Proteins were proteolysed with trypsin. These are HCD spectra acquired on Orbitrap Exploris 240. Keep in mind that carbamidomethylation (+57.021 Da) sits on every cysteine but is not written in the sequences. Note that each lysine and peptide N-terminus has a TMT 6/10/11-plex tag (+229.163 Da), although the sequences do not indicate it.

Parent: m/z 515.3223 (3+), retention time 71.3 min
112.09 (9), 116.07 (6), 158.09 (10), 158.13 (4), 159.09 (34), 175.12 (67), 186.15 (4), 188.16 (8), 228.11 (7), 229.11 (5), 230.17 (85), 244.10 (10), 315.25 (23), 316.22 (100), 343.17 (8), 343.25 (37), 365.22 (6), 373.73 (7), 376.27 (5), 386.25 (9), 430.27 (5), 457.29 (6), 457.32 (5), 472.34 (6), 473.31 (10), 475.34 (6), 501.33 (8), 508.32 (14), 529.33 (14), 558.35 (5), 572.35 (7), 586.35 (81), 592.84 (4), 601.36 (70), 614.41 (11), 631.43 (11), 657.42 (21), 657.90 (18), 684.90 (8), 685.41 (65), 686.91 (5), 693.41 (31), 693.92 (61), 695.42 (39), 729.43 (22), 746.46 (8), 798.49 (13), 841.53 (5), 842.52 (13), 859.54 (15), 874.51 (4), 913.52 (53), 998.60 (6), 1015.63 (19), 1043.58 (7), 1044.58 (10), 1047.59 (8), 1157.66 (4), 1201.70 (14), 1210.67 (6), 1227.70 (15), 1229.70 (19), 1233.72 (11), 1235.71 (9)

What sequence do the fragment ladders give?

The precursor's neutral mass is 1542.945 Da, given m/z 515.3223 and charge 3+.

y ladder, read from the C-terminal end, beginning with water plus a proton (19.018):
y1 175.12: +156.10 = R
y3 631.43: +456.31 = a gap that fits K(+229.16) + V (order open)
y4 746.46: +115.03 = D
y5 859.54: +113.08 = L/I
y(n) 1015.63: +156.09 = a gap that fits R, or G + V (order open)
y(n) 1201.70: +186.07 = W
Spacing between the final y ion and MH+: 342.25 = L/I with the terminal +229.16

b ladder as read from the N-terminus, with a proton (1.007) as the base:
b1 343.25: +342.24 = L/I with the terminal +229.16
b2 529.33: +186.08 = W
b3 586.35: +57.02 = G
b4 685.41: +99.06 = V
b5 798.49: +113.08 = L/I
b6 913.52: +115.03 = D
Gap from the last b ion to MH+ - H2O: 612.42 = an unread stretch

Reading, N- to C-terminus: LWGVLD(456.31 Da)R (unresolved stretches are given as masses). I and L are not distinguished.

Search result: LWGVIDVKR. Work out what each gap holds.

- VK(tmt): calculated 456.326, observed 456.31
Its calculated mass is 1542.965 Da, and the precursor gives 1542.945.

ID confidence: 99%
Ions assigned:
112.09,immonium R-NH3
158.09,y1-NH3
159.09,immonium W
175.12,y1
229.11,int(ID)
230.17,tag ion
244.10,int(WG)
315.25,a1
316.22,y3²⁺
343.17,int(WGV)
343.25,b1
365.22,y4-NH3²⁺
373.73,y4²⁺
430.27,y5²⁺
457.32,int(VK)
501.33,a2
508.32,y7²⁺
529.33,b2
558.35,a3
572.35,int(DVK)
586.35,b3
592.84,y8-NH3²⁺
601.36,y8²⁺
614.41,y3-NH3
631.43,y3
657.42,a4
685.41,b4
729.43,y4-NH3
746.46,y4
798.49,b5
841.53,y5-H2O
842.52,y5-NH3
859.54,y5
913.52,b6
998.60,y7-NH3
1015.63,y7
1201.70,y8